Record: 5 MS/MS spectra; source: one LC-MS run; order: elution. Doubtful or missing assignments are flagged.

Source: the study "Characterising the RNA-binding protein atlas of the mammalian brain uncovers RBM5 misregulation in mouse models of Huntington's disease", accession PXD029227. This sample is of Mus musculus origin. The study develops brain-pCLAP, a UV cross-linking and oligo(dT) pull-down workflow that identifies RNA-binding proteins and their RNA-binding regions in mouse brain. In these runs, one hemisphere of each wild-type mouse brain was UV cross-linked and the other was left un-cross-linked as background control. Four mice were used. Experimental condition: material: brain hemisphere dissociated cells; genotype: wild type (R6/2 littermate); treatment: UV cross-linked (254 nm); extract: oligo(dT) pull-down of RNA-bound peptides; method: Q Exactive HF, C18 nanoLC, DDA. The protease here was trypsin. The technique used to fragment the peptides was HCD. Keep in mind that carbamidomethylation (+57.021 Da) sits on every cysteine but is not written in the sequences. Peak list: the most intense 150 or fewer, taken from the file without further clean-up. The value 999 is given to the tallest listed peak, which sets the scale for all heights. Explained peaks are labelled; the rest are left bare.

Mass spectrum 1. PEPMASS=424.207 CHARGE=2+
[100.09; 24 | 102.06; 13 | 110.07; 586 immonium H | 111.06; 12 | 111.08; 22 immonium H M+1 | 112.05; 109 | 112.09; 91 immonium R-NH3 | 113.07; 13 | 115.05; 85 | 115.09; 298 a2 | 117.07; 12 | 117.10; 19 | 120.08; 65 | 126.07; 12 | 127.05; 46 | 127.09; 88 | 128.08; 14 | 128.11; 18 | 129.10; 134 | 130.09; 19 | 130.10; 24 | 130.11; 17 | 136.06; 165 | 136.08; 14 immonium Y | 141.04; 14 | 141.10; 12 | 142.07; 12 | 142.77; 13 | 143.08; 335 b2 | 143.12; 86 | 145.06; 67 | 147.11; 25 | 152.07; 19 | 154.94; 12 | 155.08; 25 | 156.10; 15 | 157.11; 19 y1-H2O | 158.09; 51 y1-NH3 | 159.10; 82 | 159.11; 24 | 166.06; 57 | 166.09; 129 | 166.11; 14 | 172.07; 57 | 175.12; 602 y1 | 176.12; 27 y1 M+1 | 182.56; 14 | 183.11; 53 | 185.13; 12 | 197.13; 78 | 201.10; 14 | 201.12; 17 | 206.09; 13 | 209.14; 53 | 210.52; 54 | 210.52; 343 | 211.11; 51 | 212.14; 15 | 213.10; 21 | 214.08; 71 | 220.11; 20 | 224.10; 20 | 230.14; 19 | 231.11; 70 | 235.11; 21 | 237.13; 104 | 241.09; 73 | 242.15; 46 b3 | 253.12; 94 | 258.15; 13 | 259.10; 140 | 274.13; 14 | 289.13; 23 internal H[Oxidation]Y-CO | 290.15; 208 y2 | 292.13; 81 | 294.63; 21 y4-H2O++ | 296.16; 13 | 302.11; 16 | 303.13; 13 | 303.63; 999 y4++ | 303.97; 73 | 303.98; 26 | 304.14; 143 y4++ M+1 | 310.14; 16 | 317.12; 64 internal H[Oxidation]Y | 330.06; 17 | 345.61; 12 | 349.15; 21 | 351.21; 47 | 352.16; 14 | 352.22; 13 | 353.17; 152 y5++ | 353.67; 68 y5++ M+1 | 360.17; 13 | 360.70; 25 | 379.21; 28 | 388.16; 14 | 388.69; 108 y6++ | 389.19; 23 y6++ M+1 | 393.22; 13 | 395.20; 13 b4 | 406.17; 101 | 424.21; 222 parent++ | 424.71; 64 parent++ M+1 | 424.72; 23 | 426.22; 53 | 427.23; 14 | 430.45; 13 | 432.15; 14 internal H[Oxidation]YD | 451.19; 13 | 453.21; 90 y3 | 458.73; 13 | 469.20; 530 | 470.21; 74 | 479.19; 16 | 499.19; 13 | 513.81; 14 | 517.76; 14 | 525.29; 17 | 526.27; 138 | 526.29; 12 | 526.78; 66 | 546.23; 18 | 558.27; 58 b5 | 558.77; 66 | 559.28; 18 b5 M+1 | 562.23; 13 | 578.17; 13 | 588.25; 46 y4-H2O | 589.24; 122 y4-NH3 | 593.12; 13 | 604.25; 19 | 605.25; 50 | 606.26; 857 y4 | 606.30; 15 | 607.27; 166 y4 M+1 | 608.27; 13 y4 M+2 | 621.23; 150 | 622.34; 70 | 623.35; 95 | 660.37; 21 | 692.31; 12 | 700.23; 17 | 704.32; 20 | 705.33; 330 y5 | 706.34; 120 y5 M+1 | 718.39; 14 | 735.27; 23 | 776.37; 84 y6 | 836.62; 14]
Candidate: AAVH[Oxidation]YDR
Confidence in the match: 0.35
Alternatives: other (0.65)
Measured neutral mass: 846.399 Da

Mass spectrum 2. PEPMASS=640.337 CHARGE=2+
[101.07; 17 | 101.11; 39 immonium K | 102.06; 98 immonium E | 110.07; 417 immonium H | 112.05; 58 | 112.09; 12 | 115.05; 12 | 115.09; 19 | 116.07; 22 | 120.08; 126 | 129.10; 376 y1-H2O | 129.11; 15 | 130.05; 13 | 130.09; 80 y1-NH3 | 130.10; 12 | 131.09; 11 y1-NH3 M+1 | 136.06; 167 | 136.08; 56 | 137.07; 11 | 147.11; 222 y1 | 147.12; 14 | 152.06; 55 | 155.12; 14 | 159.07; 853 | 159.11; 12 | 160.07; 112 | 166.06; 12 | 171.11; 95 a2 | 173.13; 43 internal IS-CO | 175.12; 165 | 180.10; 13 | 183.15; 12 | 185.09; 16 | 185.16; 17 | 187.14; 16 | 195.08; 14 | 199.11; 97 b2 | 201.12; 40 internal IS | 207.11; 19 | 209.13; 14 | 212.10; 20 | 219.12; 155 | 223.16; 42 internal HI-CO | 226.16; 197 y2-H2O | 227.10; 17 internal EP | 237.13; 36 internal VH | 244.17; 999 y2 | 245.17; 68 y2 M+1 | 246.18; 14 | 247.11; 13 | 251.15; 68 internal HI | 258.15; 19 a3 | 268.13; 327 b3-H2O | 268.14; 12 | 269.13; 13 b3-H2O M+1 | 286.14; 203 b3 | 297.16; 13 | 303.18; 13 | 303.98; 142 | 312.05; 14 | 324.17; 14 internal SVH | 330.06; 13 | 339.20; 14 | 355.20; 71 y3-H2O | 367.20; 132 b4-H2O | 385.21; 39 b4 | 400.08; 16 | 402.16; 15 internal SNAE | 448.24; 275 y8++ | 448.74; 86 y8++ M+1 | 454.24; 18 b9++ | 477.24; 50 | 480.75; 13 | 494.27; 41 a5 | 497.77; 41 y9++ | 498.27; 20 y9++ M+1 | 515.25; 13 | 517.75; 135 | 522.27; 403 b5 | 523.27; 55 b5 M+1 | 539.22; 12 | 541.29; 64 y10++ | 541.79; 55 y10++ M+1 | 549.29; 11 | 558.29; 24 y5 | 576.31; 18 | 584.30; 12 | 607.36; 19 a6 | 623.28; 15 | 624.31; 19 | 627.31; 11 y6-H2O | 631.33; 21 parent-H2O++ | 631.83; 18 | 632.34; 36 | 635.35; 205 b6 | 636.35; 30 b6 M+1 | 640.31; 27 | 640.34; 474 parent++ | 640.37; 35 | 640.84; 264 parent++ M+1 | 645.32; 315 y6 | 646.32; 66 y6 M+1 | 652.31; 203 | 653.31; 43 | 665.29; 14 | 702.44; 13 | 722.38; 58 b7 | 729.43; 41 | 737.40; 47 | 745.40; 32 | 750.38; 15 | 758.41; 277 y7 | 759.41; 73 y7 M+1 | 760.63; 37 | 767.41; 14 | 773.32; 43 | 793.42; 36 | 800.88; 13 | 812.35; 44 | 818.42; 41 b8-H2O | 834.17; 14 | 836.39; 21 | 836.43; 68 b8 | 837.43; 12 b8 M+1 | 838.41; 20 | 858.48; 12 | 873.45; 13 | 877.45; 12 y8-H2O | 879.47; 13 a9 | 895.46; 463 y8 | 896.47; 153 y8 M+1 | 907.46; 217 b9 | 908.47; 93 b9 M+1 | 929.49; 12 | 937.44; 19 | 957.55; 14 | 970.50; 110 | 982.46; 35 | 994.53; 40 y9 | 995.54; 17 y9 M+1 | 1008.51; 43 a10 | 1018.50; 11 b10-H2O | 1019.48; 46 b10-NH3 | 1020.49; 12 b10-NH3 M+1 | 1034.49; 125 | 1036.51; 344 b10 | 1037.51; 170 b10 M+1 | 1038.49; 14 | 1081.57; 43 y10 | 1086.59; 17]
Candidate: [Formyl]-GISVHISNAEPK
Confidence in the match: 0.85
Alternatives: other (0.15)
Bonds covered: 10 of 11
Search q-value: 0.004
Organism: Mus musculus
Measured neutral mass: 1278.659 Da

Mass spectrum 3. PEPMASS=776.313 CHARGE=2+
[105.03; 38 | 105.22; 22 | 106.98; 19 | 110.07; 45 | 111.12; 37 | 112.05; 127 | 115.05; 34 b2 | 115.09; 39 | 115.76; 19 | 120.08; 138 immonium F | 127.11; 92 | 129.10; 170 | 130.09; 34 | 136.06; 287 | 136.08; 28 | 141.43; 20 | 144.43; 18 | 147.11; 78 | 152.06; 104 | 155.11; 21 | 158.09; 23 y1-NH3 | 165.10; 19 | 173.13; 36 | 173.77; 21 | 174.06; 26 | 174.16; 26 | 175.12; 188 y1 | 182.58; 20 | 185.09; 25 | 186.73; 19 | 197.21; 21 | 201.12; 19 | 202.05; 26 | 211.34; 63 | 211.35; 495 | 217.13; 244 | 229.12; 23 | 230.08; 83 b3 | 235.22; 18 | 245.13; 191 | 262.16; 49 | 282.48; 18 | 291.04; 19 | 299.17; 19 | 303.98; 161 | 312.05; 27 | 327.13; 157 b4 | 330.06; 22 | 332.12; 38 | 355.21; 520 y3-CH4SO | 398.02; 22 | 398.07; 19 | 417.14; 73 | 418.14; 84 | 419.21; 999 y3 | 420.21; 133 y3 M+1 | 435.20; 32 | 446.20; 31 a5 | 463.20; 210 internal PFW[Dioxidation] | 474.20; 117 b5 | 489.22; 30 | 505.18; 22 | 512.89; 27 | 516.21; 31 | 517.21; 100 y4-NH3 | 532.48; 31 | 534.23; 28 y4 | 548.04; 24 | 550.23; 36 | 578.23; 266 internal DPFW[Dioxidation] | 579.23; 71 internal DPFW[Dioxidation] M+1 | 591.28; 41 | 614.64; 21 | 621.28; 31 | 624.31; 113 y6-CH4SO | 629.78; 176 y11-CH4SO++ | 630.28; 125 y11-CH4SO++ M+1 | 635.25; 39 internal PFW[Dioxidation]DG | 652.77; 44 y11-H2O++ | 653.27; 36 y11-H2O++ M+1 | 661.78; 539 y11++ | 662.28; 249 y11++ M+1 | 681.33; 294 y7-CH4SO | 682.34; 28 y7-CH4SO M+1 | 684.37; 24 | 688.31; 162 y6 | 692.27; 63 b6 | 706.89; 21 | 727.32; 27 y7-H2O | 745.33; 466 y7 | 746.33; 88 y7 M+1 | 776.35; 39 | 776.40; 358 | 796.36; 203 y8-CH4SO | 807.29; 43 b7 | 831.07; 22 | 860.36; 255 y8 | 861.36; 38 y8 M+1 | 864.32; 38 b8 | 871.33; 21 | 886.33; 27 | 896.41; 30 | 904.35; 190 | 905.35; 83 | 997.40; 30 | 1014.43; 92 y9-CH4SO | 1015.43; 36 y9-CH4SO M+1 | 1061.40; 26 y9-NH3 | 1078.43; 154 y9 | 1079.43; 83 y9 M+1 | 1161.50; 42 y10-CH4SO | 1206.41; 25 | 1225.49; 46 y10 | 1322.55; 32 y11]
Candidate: GGDPFW[Dioxidation]DGPGDPM[Oxidation]R
Confidence in the match: 0.80
Alternatives: GGDPFW[Dioxidation]DGPGDP[Oxidation]MR (0.10)
Organism: Mus musculus
Measured neutral mass: 1550.611 Da

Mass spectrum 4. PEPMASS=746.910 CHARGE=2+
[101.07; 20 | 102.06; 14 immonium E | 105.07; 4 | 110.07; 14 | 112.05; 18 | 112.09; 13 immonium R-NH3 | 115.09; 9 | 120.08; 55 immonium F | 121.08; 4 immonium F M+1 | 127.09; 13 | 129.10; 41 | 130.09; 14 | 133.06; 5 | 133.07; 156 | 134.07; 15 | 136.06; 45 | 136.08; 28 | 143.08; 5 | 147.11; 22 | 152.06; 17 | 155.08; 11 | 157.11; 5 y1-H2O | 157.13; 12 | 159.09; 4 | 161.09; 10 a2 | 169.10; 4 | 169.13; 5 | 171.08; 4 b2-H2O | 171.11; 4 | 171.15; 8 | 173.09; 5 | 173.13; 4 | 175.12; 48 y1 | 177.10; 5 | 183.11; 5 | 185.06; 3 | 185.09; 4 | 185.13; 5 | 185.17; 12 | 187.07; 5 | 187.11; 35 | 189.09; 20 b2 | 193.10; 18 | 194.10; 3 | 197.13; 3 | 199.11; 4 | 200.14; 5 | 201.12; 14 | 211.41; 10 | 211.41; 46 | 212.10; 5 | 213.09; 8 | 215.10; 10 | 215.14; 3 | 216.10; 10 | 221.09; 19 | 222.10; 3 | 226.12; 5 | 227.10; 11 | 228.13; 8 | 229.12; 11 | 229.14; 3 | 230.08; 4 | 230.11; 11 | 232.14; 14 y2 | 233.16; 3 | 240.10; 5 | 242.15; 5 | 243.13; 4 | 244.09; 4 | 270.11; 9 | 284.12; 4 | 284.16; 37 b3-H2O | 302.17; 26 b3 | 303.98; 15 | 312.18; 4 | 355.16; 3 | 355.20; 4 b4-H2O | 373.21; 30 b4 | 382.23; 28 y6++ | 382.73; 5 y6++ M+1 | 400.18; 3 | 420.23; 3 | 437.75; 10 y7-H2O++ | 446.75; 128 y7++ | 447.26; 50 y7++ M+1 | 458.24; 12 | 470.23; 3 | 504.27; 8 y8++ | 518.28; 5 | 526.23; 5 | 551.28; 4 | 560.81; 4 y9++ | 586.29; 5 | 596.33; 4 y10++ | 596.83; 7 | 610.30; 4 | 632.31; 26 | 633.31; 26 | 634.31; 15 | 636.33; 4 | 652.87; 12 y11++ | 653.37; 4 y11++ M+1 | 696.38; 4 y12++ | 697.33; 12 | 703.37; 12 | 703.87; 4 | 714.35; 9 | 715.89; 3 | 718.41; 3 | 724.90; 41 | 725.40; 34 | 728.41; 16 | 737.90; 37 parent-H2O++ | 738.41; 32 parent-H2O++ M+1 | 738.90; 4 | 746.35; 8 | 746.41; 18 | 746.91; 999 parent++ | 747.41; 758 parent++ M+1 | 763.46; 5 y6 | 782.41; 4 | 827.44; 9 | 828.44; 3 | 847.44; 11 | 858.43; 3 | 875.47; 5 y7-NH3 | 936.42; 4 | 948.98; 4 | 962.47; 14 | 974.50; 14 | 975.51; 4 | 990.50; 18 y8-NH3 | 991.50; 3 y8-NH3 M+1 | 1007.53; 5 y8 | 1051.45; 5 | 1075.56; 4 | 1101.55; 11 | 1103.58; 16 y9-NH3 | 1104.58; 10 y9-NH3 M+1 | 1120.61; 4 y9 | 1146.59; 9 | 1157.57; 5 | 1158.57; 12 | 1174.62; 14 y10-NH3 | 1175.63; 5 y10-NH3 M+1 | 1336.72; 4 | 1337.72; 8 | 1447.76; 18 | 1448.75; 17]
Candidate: TSLALDESLFR[Dimethyl]GR
Confidence in the match: 0.55
Alternatives: other (0.45)
Measured neutral mass: 1491.805 Da

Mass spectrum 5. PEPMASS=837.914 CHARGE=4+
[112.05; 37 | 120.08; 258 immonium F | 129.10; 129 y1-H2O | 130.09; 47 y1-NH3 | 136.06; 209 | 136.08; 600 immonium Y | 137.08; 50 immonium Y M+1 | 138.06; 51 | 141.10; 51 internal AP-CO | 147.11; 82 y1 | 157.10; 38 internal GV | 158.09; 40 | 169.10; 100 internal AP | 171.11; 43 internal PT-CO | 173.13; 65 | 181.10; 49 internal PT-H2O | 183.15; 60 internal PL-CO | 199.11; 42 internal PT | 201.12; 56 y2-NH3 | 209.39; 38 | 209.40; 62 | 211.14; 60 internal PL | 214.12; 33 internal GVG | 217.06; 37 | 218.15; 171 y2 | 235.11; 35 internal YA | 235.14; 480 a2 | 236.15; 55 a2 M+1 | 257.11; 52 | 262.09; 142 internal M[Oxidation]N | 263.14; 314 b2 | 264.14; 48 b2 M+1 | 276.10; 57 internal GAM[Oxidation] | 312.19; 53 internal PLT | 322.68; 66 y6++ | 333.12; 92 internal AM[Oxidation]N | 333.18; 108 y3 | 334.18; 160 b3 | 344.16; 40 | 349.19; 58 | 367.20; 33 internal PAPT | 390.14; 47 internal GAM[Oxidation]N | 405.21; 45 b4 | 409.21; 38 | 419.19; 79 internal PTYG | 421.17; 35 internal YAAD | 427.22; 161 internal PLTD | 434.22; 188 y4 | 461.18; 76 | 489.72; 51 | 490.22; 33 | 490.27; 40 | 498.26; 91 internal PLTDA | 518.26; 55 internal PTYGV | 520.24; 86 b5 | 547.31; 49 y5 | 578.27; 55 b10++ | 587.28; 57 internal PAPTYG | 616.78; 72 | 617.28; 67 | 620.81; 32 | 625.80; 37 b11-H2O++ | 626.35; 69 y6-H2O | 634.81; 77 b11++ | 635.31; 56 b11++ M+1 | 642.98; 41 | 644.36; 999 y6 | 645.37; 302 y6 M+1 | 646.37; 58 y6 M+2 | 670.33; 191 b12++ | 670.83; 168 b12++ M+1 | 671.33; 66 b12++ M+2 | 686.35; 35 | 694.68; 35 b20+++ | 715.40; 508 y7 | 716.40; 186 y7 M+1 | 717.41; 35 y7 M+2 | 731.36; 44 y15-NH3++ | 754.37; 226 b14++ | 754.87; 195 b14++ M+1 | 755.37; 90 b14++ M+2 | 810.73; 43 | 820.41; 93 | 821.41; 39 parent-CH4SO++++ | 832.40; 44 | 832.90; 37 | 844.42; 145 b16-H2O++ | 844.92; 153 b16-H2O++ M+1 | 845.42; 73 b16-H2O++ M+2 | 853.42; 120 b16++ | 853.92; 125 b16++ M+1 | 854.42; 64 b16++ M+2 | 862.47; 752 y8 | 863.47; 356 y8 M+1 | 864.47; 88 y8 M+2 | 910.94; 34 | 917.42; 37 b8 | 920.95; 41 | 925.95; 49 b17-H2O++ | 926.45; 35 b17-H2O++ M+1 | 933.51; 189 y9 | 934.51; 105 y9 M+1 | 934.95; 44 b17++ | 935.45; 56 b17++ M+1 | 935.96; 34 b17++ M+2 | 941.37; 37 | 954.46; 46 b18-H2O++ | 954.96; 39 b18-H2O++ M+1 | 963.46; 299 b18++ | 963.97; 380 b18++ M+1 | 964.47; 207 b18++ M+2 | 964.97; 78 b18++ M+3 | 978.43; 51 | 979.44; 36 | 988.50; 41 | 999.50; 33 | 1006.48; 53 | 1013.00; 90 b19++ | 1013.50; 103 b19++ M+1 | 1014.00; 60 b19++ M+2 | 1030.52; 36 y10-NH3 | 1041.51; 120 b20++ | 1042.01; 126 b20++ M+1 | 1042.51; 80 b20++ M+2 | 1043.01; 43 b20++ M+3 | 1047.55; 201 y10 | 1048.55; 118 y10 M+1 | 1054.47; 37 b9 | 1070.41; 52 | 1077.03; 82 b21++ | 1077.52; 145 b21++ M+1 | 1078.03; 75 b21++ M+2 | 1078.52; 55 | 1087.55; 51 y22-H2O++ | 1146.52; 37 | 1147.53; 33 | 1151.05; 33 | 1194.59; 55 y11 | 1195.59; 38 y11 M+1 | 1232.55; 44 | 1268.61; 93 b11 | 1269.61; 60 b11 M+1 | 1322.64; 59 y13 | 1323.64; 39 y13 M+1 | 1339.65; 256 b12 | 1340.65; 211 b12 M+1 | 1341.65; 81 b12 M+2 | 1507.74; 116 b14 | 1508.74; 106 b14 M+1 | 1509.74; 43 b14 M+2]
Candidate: VYAADPYHHTLAPAPTYGVGAM[Oxidation]NAFAPLTDAK isolated at M+2
Confidence in the match: 0.99
Bonds covered: 26 of 31
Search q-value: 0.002
Organism: Mus musculus
Measured neutral mass: 3347.627 Da (M+2 peak)